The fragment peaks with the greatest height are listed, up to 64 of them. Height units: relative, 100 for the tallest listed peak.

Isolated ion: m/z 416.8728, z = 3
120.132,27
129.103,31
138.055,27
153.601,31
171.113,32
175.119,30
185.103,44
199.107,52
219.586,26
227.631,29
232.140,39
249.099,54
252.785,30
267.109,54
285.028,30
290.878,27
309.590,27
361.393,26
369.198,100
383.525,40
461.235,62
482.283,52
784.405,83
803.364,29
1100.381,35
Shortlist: {"TPEHNTSLHGR": "confident"}
Molecular formula: C51H81N19O18; Monoisotopic mass: 1247.6007 Da; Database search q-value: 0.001; Precursor neutral mass: 1247.597 Da; Residues whose order the peaks leave open: T1-P2, N5-S7
Identified fragments:
369.198: y3
784.405: y7
461.235: y8++
249.099: int(EH-H2O)
267.109: int(EH)
482.283: y4
199.107: b2
185.103: y3++
232.140: y2
171.113: a2
175.119: y1

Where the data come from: The material is from Marchantia polymorpha. Protease used: trypsin. Acquired on Orbitrap Exploris 480 with HCD.